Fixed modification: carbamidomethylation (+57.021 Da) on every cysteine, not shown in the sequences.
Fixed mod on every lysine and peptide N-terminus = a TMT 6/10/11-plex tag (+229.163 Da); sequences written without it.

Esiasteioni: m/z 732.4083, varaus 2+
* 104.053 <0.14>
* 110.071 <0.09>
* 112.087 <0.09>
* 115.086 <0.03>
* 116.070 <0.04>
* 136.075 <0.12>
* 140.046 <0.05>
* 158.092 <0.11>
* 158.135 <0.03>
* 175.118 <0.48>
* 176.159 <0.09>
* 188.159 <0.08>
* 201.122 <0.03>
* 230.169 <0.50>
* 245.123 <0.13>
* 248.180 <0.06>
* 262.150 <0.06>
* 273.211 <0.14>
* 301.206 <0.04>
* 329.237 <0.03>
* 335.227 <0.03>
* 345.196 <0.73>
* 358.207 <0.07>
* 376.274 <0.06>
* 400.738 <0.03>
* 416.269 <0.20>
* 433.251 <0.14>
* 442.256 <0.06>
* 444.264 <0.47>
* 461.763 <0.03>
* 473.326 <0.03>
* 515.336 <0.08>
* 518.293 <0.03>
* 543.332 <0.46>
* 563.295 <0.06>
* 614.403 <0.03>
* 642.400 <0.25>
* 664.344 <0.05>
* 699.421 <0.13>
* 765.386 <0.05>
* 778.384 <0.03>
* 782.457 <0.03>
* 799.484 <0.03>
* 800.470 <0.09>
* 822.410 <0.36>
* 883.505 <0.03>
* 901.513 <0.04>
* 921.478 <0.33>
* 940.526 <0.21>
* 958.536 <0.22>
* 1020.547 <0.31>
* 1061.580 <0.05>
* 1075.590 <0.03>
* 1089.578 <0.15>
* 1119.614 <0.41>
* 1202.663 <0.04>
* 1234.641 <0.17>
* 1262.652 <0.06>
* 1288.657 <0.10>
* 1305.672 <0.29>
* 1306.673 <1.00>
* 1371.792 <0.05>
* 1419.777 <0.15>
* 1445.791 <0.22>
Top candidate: DVVVGTTGMLSR
P(correct): 0.99
Modified residues: only the fixed ones
Formula: C59[13C]4H111N16[15N]O20S
Cleavages seen: 11 of 11
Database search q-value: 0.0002
Protein match: 2-hydroxyacyl-CoA lyase 2 (NEMVEDRAFT_v1g168076, A7S9N4)
Taxon: Nematostella vectensis
Order not shown by the fragments: none
Ion assignments: y1 175.118 | y2 262.150 | y5 563.295 | y6 664.344 | y7 765.386 | y8 822.410 | y9 921.478 | y10 1020.547 | y11 1119.614 | b1 345.196 | b2 444.264 | b3 543.332 | b4 642.400 | b5 699.421 | b6 800.470 | b7 901.513 | b8 958.536 | b9 1089.578 | b10 1202.663 | y1-17 158.092 | y2-17 245.123 | y3-17 358.207 | b6-18 782.457 | b7-18 883.505 | b8-18 940.526 | a2 416.269 | a3 515.336 | a4 614.403 | a9 1061.580 | int LS 201.122 | immonium M 104.053 | immonium R-17 112.087 | intact tag 230.169

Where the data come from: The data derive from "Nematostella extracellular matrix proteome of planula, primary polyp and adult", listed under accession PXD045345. Sample: Nematostella vectensis. The sample: material: decellularized mesoglea (extracellular matrix). Proteins were proteolysed with trypsin. The instrument was Q Exactive.